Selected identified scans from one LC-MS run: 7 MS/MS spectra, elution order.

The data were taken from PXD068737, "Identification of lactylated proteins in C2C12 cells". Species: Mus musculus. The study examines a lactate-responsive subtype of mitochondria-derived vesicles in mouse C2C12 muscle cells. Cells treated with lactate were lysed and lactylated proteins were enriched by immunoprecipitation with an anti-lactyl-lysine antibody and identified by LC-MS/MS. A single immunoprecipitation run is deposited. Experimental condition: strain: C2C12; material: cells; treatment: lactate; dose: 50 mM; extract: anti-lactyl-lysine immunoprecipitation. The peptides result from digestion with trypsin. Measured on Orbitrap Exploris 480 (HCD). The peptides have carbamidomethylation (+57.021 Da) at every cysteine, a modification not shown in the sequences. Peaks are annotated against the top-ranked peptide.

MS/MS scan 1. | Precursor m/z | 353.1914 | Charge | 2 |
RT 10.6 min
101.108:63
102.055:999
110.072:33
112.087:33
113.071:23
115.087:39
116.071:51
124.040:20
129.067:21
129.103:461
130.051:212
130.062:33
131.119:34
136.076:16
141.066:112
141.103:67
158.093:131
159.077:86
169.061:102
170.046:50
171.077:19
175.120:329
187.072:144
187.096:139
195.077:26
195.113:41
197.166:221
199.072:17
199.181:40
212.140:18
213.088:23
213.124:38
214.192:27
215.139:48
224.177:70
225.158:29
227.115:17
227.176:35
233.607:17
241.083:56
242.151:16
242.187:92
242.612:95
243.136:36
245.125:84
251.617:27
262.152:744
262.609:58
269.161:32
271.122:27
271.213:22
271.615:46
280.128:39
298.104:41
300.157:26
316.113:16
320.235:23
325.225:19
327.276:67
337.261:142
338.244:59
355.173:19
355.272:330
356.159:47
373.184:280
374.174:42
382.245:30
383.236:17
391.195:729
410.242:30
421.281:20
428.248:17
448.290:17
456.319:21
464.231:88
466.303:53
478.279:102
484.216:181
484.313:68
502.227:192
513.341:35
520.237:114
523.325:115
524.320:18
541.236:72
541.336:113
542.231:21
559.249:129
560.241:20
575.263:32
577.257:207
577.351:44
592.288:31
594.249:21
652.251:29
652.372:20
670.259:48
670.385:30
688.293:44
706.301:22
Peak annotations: y1 175.12, y4 464.23, y6 592.29, b3 242.15, y1-NH3 158.09, y6-NH3 575.26, immonium R-NH3 112.09
Top candidate: LAGMTGR - 0.90
PTMs: none | Calculated mass: 704.3639 Da | Precursor error: +6.1 ppm | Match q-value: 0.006

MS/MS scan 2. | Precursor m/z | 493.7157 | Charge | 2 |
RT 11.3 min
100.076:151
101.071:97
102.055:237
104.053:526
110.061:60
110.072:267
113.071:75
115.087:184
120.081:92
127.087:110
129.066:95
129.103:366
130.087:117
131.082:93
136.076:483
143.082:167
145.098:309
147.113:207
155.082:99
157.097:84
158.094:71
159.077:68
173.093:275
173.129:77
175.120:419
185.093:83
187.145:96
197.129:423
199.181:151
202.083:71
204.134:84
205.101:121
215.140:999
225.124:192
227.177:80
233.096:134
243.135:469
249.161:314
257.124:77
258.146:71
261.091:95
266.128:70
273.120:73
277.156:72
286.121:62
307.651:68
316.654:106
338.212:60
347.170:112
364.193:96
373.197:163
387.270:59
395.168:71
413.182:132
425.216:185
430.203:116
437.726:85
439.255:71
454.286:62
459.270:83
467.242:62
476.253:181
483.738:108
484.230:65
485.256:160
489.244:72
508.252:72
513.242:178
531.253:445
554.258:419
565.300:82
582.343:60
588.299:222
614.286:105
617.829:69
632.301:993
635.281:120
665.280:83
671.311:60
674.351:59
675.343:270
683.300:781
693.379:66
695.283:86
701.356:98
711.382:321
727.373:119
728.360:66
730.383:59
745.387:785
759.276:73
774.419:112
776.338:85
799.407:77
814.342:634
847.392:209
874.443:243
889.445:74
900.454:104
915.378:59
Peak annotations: y1 175.12, y3 425.22, y4 554.26, y5 683.30, y6 814.34, b2 173.09, y1-NH3 158.09, b2-H2O 155.08, b3-H2O 286.12, a2 145.10, immonium E 102.06, immonium M 104.05, immonium Y 136.08
Top candidate: ATMEEYSR - 0.99
PTMs: none | Calculated mass: 985.4175 Da | Precursor error: -0.7 ppm | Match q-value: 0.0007

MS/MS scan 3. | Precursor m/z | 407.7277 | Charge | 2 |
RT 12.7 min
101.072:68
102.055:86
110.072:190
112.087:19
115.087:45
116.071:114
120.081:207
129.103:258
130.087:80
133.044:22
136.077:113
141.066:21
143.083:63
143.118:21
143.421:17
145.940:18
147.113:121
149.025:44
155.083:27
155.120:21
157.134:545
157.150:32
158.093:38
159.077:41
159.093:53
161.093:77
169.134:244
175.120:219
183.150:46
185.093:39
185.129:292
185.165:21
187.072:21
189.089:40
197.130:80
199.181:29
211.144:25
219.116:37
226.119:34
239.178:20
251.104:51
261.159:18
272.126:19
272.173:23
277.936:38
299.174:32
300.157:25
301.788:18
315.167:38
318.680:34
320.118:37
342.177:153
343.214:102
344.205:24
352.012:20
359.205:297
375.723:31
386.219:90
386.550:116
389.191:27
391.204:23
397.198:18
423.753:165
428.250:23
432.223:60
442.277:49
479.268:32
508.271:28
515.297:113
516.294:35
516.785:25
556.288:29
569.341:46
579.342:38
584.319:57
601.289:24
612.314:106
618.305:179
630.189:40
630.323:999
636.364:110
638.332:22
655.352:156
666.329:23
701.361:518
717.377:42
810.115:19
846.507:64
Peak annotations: y1 175.12, y2 272.17, y3 359.21, b2 185.13, b3 300.16, y1-NH3 158.09, y3-NH3 342.18, a2 157.13, immonium R-NH3 112.09
Top candidate: ALDRSPR - 0.85
PTMs: none | Calculated mass: 813.4457 Da | Precursor error: -6.0 ppm | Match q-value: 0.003

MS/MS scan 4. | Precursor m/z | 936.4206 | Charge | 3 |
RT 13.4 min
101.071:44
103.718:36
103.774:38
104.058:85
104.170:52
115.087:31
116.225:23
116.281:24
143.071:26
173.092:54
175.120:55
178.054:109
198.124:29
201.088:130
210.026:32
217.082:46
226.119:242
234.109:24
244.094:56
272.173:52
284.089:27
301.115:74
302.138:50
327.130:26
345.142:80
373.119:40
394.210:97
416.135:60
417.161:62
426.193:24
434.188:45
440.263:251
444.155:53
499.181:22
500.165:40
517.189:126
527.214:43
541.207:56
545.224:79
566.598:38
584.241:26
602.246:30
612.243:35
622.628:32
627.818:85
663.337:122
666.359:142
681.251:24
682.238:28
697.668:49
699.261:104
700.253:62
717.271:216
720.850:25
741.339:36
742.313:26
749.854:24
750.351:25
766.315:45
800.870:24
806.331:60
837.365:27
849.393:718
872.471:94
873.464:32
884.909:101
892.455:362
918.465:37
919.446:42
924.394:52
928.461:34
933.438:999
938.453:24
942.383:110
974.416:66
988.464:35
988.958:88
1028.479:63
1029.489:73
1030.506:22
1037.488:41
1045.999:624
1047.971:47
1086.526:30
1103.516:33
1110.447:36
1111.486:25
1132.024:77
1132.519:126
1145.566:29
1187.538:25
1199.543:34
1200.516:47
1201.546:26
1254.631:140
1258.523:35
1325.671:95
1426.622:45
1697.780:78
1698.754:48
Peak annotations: y1 175.12, y4 440.26, y6 666.36, y8 892.46, y10 1086.53, y12 1254.63, y12²⁺ 627.82, y13 1325.67, y13²⁺ 663.34, y14²⁺ 720.85, y15²⁺ 800.87, y16 1697.78, y16²⁺ 849.39, y17²⁺ 884.91, y18²⁺ 933.44, y20²⁺ 1046.00, y21²⁺ 1103.52, y22²⁺ 1132.02, b2 201.09, b3 302.14, b4 417.16, b5 545.22, b6 602.25, b7 717.27, b9 942.38, y19-H2O²⁺ 988.46, y19-NH3²⁺ 988.96, y20-NH3²⁺ 1037.49, y23-NH3²⁺ 1187.54, b5-H2O 527.21, b6-H2O 584.24, b7-H2O 699.26, b7-NH3 700.25, a2 173.09, int PQ-CO 198.12, int TD 217.08, int PQ 226.12, int DQ 244.09, int DQG 301.12, int TDQ-H2O 327.13, int TDQ 345.14, int PCD 373.12, int PQPA 394.21, int APCD 444.16, int PAPCD 541.21, int PAPCDA 612.24, immonium Q 101.07, y22²⁺ M+1 1132.52
Top candidate: AETDQGDPQPAPCDAPAGHPEPEPPAR - 0.99
PTMs: only the fixed ones | Calculated mass: 2806.2253 Da | Precursor error: +5.2 ppm | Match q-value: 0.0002

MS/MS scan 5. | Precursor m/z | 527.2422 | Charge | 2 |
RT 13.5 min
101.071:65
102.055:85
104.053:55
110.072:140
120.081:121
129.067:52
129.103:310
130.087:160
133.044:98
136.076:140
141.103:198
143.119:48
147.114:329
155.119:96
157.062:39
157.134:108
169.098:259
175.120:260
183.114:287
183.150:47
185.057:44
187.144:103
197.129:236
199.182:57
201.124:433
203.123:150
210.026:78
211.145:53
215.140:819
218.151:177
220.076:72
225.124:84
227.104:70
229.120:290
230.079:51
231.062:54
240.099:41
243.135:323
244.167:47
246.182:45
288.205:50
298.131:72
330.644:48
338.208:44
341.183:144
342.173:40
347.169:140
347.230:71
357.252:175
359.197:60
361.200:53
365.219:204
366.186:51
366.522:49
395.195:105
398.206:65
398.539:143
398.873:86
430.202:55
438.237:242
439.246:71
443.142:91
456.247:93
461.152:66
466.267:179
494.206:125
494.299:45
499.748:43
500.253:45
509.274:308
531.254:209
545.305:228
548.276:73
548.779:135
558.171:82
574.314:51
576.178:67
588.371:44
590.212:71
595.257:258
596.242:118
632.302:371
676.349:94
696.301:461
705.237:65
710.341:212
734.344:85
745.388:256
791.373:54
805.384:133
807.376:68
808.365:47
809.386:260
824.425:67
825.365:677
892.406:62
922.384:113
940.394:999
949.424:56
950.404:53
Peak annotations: y1 147.11, y2 218.15, y3 365.22, y4 466.27, y6 710.34, y7 825.37, y8 940.39, b2 229.12, y1-H2O 129.10, y1-NH3 130.09, y4-NH3²⁺ 225.12, y8-H2O 922.38, a2 201.12, int DDET 461.15, immonium E 102.06, immonium F 120.08
Top candidate: LDDDETFAK - 0.99
PTMs: none | Calculated mass: 1052.4662 Da | Precursor error: +3.4 ppm | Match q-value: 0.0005
Apparently also in the isolation window: ELLTTM(+15.99)GDR/2 at m/z 526.26, with y1 175.12, b2 243.14, y3 347.17, y4 494.21, y5 595.26, y6 696.30, y7 809.39

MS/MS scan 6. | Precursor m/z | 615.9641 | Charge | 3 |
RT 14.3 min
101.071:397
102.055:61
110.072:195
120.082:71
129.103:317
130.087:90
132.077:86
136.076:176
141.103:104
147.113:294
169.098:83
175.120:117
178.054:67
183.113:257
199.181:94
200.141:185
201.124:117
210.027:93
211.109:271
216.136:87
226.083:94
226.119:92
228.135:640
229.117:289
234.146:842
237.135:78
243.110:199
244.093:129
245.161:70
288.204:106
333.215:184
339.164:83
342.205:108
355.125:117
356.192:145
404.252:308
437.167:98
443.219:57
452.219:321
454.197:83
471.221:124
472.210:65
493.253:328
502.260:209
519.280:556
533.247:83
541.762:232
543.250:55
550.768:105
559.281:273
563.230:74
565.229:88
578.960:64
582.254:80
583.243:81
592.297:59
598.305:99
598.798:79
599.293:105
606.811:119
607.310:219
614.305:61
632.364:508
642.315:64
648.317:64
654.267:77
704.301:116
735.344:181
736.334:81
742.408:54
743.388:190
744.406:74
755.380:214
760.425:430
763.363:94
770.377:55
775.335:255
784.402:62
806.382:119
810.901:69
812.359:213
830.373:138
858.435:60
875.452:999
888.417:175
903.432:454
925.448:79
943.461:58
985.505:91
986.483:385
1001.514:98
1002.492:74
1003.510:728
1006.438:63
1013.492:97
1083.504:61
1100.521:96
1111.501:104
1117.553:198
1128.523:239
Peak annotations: y1 175.12, y6 648.32, y7 735.34, y8 806.38, y9 903.43, y9²⁺ 452.22, b2 237.14, b5 614.31, b7 830.37, b8 943.46, y9-H2O²⁺ 443.22, b7-H2O 812.36, b8-H2O 925.45, immonium Q 101.07, immonium E 102.06, immonium H 110.07, immonium F 120.08
Top candidate: HVFETESLPASNQSSGR - 0.90
PTMs: none | Calculated mass: 1844.8653 Da | Precursor error: +2.8 ppm | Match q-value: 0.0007
Apparently also in the isolation window: LNQDQLDAVSK/2 at m/z 615.82, with y1 147.11, b2 228.14, y2 234.15, y3 333.22, y4 404.25, b4 471.22, y5 519.28, y6 632.36, y7 760.43, y8 875.45, y9 1003.51, y10 1117.55

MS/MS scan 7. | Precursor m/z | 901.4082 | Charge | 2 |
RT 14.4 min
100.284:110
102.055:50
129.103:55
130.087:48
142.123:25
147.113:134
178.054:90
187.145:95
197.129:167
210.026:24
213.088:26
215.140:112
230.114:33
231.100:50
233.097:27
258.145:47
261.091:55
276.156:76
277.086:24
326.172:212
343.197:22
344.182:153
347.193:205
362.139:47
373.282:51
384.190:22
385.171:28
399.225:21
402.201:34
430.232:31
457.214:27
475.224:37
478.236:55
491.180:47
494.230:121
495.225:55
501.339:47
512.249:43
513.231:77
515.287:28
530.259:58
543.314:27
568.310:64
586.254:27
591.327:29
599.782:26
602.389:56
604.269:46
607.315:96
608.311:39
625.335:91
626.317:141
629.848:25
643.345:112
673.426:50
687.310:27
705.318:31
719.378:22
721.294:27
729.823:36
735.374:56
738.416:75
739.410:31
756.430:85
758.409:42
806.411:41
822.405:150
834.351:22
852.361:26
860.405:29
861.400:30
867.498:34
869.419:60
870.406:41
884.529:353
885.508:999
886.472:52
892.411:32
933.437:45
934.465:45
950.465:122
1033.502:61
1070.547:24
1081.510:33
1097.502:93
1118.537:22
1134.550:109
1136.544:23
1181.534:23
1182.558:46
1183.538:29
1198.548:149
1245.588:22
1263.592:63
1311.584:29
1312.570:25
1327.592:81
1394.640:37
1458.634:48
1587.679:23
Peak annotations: y1 147.11, y2 276.16, y3 347.19, y4 494.23, y5 607.32, y6 735.37, y7 822.41, y8 950.47, y9 1097.50, y10 1198.55, y10²⁺ 599.78, y11 1327.59, y12 1458.63, y12²⁺ 729.82, y13 1587.68, b2 215.14, b3 344.18, b4 475.22, b5 604.27, b6 705.32, y1-H2O 129.10, y1-NH3 130.09, y2-H2O 258.15, y4-CH4SO 430.23, y5-CH4SO 543.31, y7-CH4SO 758.41, y8-CH4SO 886.47, y8-NH3 933.44, y9-CH4SO 1033.50, y10-CH4SO 1134.55, y10-NH3 1181.53, y11-CH4SO 1263.59, y12-CH4SO 1394.64, b2-H2O 197.13, b3-H2O 326.17, b4-H2O 457.21, b5-H2O 586.25, b6-H2O 687.31, a2 187.15, precursor-H2O²⁺ 892.41, int TEM 362.14, int TEME 491.18, immonium E 102.06
Top candidate: LTEMETM(+15.99)QSQLM(+15.99)AEK - 0.99
PTMs: oxidation on M7 and oxidation on M12 | Calculated mass: 1800.7944 Da | Precursor error: +4.1 ppm | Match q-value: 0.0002